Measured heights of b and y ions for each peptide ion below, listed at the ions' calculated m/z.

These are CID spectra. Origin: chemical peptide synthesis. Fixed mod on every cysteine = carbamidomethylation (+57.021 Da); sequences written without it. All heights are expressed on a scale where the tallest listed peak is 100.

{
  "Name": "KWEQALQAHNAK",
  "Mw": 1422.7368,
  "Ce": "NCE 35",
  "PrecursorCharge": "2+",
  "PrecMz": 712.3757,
  "masses": [442.735,648.328,639.323,668.347,1109.570,540.289,852.469,980.527,469.252,781.432,1092.558,603.804,643.320,955.500,315.182,332.193,444.224,756.404,884.462,1295.649,478.253,555.289,546.783,1206.601,1277.639],
  "heights": [100,83,61,44,44,39,33,33,28,28,28,22,22,22,17,17,17,17,17,17,11,11,6,6,6],
  "annotation": ["b7(2+)","y11(2+)","b11(2+)","y6","y10","y5","y8","y9","y4","y7","b9","b10(2+)","b5","b8","b2","y3","b3","b6","b7","y11","b8(2+)","y10(2+)","b9(2+)","b10","b11"]
}

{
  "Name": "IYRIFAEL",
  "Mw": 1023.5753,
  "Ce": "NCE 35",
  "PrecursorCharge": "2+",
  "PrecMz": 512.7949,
  "masses": [447.248,433.256,456.253,893.488,382.726,764.445,693.408,748.435,332.182,592.334,261.145,546.340,911.499,277.155,479.250,347.208],
  "heights": [100,65,65,58,35,31,29,13,11,10,9,9,8,5,5,2],
  "annotation": ["b7(2+)","b3","y7(2+)","b7","b6(2+)","b6","b5","y6","y3","y5","y2","b4","y7","b2","y4","b5(2+)"]
}

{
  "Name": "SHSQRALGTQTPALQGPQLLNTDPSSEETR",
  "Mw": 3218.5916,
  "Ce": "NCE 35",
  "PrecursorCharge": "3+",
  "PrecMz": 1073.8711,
  "masses": [805.369,1208.122,1043.064,1027.013,986.522,1135.486,788.913,1248.570,1167.587,780.411,1150.609,920.396,1021.443,1643.787,929.980,817.424,724.884,1576.819,668.342,822.397,1100.085,1448.760,1361.654,1335.676,1586.766,942.969,1141.567,1472.723,886.427,1220.601,978.487,1633.840,584.297,793.886,837.433,1066.539,667.327,938.480,1489.713,596.290,621.284,708.316,1192.090,1454.742,1771.846,405.209,534.252,865.950,1256.649,1277.143,1343.681,533.773,624.789,1390.712],
  "heights": [100,74,57,45,41,39,32,31,26,22,21,19,18,18,17,16,15,14,12,12,12,11,10,9,9,8,8,8,7,7,6,6,5,5,5,5,4,4,4,3,3,3,3,3,3,2,2,2,2,2,2,1,1,1],
  "annotation": ["y7","b23(2+)","b20(2+)","y19(2+)","b19(2+)","y10","b15(2+)","y11","b11","b7","b22(2+)","y8","y9","y15","b18(2+)","b16(2+)","b14(2+)","b15","b13(2+)","y15(2+)","b21(2+)","b14","y12","b13","y14","y17(2+)","y21(2+)","b28(2+)","y16(2+)","y23(2+)","y18(2+)","b16","b11(2+)","y14(2+)","b8","b10","b6","b9","y13","b5","y5","y6","y22(2+)","y27(2+)","y16","y3","y4","b17(2+)","b24(2+)","y24(2+)","b26(2+)","b10(2+)","y11(2+)","y26(2+)"]
}

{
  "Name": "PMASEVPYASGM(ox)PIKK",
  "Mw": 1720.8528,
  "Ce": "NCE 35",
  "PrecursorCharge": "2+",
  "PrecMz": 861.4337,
  "masses": [1107.587,615.281,516.212,1206.655,747.387,776.433,485.345,300.138,712.333,847.471,1237.523,387.170,689.401,946.434,1010.534,1090.487,1335.698,554.297,711.869,812.907,1033.466,1422.730,1447.660,1493.767,388.292],
  "heights": [100,31,14,13,9,8,6,5,5,5,5,4,4,4,3,3,3,2,2,2,2,2,2,2,1],
  "annotation": ["y10","b6","b5","y11","y14(2+)","y7","y4","b3","b7","y8","b12","b4","y6","b9","y9","b11","y12","y10(2+)","y13(2+)","y15(2+)","b10","y13","b14","y14","y3"]
}

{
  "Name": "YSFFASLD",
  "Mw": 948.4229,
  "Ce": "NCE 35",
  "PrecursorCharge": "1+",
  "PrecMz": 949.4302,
  "masses": [816.393,616.277,703.309,699.335,552.266,545.239,398.171],
  "heights": [100,25,24,18,16,7,5],
  "annotation": ["b7","b5","b6","y6","y5","b4","b3"]
}

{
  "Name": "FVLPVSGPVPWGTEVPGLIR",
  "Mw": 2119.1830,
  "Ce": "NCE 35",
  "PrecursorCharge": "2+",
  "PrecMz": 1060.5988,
  "masses": [880.988,1224.674,1565.836,555.361,896.524,937.530,1420.795,556.349,941.541,1477.816,1564.848,654.430,782.928,1760.969,643.381,1179.656,612.840,700.403,360.228,783.472,884.520,993.577,1323.742,1337.725,1466.768,1946.079,1127.621,1236.678,1663.917],
  "heights": [100,37,24,23,20,14,12,11,9,9,9,6,5,5,4,4,3,3,2,2,2,2,2,2,2,2,1,1,1],
  "annotation": ["y17(2+)","y11","b15","y5","b9","y18(2+)","y13","b5","y9","y14","y15","y6","y15(2+)","y17","b6","b11","y11(2+)","b7","b3","y7","y8","b10","y12","b13","b14","b19","y10","b12","y16"]
}

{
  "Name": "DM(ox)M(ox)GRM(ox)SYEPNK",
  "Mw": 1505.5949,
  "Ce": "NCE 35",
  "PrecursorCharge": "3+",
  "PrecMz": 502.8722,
  "masses": [623.228,622.774,549.256,358.208,487.251,263.070,650.314,737.346,385.635,575.204,312.117,410.105,429.151,510.683,442.695,467.126,520.745,884.382,1149.401,680.752,696.291,857.295],
  "heights": [100,95,55,31,22,17,17,14,12,12,10,10,10,9,7,5,5,5,3,2,2,2],
  "annotation": ["b5","y10(2+)","y9(2+)","y3","y4","b2","y5","y6","b6(2+)","b9(2+)","b5(2+)","b3","b7(2+)","b8(2+)","y7(2+)","b4","y8(2+)","y7","b9","b11(2+)","y11(2+)","b7"]
}

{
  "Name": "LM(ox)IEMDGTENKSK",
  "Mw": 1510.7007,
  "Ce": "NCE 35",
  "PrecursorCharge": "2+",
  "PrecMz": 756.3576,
  "masses": [763.394,1251.589,626.298,1009.462,878.421,1138.505,699.816,503.253,261.127,476.283,749.321,374.211,605.325,634.294,639.789,683.305,706.373,1365.603,439.714,1278.570],
  "heights": [100,92,83,75,67,67,42,33,25,25,25,17,17,17,17,17,17,17,8,8],
  "annotation": ["y7","y11","y11(2+)","y9","y8","y10","y12(2+)","b4","b2","y4","b6","b3","y5","b5","b11(2+)","b12(2+)","y6","b12","y8(2+)","b11"]
}

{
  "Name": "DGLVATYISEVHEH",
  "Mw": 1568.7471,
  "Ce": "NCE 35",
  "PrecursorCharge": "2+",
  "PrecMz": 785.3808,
  "masses": [737.321,850.405,1185.553,1114.516,1013.469,727.867,650.289,642.815,720.356,286.140,422.178,521.247,833.440,593.280,385.208,643.325,707.846,920.472,557.293,1285.642,1414.685,456.245,699.357,1148.583,1284.622,1049.515,285.119,507.238,425.706,1397.706],
  "heights": [100,84,76,74,66,35,30,27,27,22,22,22,20,19,15,14,14,14,12,12,12,11,10,10,10,7,4,4,2,2],
  "annotation": ["y6","y7","y10","y9","y8","y13(2+)","y5","y11(2+)","b7","b3","y3","y4","b8","y10(2+)","b4","b12(2+)","b13(2+)","b9","b6","b12","b13","b5","y12(2+)","b11","y11","b10","y2","y8(2+)","y7(2+)","y12"]
}

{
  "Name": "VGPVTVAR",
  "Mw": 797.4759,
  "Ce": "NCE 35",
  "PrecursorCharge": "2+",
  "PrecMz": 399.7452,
  "masses": [321.700,446.272,350.211,642.393,699.415,345.224,353.218,545.341,157.097,246.156,454.266,254.150],
  "heights": [100,18,11,7,6,5,5,3,2,2,2,1],
  "annotation": ["y6(2+)","y4","y7(2+)","y6","y7","y3","b4","y5","b2","y2","b5","b3"]
}

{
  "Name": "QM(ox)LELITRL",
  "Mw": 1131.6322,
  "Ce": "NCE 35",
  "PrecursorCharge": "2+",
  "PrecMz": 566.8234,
  "masses": [501.276,389.251,502.335,615.419,1001.545,744.396,857.545,288.203,429.276],
  "heights": [100,12,12,9,5,4,3,2,1],
  "annotation": ["b8(2+)","y3","y4","y5","b8","b6","y7","y2","y7(2+)"]
}

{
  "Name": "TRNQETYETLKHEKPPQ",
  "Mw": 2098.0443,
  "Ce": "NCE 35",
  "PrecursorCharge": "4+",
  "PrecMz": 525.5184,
  "masses": [685.359,735.883,603.828,539.306,490.924,368.193,457.242,629.300,500.258,365.678,730.348,315.154,341.182,598.320,501.251,800.404,372.199,447.209,488.782,614.639,258.156,326.191,511.731,651.666,469.277,544.266,402.887,432.240,586.964,666.673,244.129,250.632,359.873,562.254,893.411,455.565],
  "heights": [100,87,74,30,23,22,18,16,15,14,13,11,10,8,7,7,6,6,6,6,5,5,5,5,4,4,3,3,3,3,2,2,2,2,2,1],
  "annotation": ["y11(2+)","y12(2+)","y10(2+)","y9(2+)","y12(3+)","y6(2+)","y11(3+)","b5","b4","b6(2+)","b6","b5(2+)","y3","y5","b12(3+)","y13(2+)","b3","b7(2+)","y8(2+)","y15(3+)","b2","y8(3+)","b8(2+)","b16(3+)","y4","b13(3+)","y10(3+)","y7(2+)","b14(3+)","y16(3+)","y2","b4(2+)","y9(3+)","b9(2+)","b7","b11(3+)"]
}